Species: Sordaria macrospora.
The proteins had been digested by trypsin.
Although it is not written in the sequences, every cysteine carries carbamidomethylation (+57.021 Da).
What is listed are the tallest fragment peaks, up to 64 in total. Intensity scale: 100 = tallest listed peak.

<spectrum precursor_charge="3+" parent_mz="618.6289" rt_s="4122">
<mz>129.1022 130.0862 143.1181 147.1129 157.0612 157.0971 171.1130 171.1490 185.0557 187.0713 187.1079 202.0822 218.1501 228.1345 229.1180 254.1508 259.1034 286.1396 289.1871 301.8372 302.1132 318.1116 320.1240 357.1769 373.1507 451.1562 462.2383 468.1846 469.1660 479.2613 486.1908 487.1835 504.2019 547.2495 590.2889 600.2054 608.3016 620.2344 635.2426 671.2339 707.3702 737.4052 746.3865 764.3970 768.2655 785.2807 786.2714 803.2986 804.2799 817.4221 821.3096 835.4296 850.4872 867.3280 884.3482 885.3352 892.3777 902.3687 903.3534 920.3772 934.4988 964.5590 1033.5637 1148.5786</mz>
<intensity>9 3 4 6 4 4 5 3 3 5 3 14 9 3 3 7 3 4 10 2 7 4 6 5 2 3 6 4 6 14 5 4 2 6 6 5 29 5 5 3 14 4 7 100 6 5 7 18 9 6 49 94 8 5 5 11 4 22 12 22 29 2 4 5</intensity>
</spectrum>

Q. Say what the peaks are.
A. 147.1129 (y1) | 218.1501 (y2) | 289.1871 (y3) | 479.2613 (y4) | 608.3016 (y5) | 707.3702 (y6) | 764.3970 (y7) | 835.4296 (y8) | 934.4988 (y9) | 1033.5637 (y10) | 202.0822 (b2) | 259.1034 (b3) | 504.2019 (b6) | 635.2426 (b7) | 821.3096 (b9) | 920.3772 (b10) | 129.1022 (y1-H2O) | 130.0862 (y1-NH3) | 462.2383 (y4-NH3) | 590.2889 (y5-H2O) | 746.3865 (y7-H2O) | 817.4221 (y8-H2O) | 185.0557 (b2-NH3) | 486.1908 (b6-H2O) | 487.1835 (b6-NH3) | 803.2986 (b9-H2O) | 804.2799 (b9-NH3) | 902.3687 (b10-H2O) | 903.3534 (b10-NH3) | 892.3777 (a10) | 143.1181 (int. VA-CO) | 157.0971 (int. GV) | 171.1130 (int. VA) | 187.0713 (int. AD) | 228.1345 (int. VAG) | 229.1180 (int. VE) | 286.1396 (int. ADV) | 302.1132 (int. EW[+3.9949]-H2O) | 318.1116 (int. MAD) | 320.1240 (int. EW[+3.9949]) | 357.1769 (int. AGVE)

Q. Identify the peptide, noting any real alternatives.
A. SNGSGTMADVVAGVEW[+3.9949]AAK
How sure: 90%

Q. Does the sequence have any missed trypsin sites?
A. Missed cleavages: none.

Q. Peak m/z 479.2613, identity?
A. The peak at m/z 479.2613 comes from y4, that is, the last 4 residues (WAAK), charge 1+.

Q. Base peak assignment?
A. The peak at m/z 764.3970 is y7: the last 7 residues (GVEWAAK), charge 1+.